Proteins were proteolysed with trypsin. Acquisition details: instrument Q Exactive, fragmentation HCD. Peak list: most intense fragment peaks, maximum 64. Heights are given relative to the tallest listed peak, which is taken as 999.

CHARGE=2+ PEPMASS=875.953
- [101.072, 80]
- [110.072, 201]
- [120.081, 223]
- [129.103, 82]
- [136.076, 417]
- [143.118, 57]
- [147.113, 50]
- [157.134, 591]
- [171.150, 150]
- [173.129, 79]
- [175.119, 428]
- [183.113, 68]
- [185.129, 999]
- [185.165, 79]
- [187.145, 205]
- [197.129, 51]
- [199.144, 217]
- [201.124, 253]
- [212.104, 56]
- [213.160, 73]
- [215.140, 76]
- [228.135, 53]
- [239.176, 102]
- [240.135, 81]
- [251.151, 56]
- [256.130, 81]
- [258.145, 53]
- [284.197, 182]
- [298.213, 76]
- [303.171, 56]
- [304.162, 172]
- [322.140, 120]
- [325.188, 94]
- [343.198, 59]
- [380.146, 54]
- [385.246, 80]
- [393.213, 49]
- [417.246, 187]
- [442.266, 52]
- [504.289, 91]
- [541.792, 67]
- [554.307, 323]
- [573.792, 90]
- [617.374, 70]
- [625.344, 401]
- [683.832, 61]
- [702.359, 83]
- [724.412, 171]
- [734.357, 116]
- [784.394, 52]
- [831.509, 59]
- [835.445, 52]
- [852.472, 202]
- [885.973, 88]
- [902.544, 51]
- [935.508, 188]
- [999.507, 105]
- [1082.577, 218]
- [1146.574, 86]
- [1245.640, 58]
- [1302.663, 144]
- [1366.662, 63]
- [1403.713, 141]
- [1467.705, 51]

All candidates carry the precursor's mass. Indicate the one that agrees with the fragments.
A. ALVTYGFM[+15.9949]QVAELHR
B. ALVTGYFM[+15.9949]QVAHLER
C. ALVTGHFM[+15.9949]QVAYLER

Option B.

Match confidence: near certain, 99%
Labelled peaks:
- 185.129: b2
- 157.134: a2
- 175.119: y1
- 136.076: imm Y
- 625.344: y5
- 554.307: y4
- 201.124: int VT
- 120.081: imm F
- 1082.577: y9-CH4SO
- 852.472: y7
- 110.072: imm H
- 935.508: y8-CH4SO
- 417.246: y3
- 284.197: b3
- 304.162: y2
- 724.412: y6
- 1302.663: y11-CH4SO
- 1403.713: y12-CH4SO
- 322.140: int TGY
- 734.357: y12^2
- 999.507: y8
- 573.792: y9^2
- 1146.574: y9
- 702.359: y12-CH4SO^2
- 240.135: int VTG-H2O
- 101.072: imm Q
- 385.246: b4
- 185.165: int LV-CO
- 173.129: int VT-CO
- 213.160: int LV
- 183.113: int VT-H2O
- 541.792: y9-CH4SO^2
- 1366.662: y11
- 683.832: y11^2
- 1245.640: y10-CH4SO
- 251.151: int HL
- 228.135: int QV
- 258.145: int VTG
- 835.445: y7-NH3
- 442.266: b5
- 1467.705: y12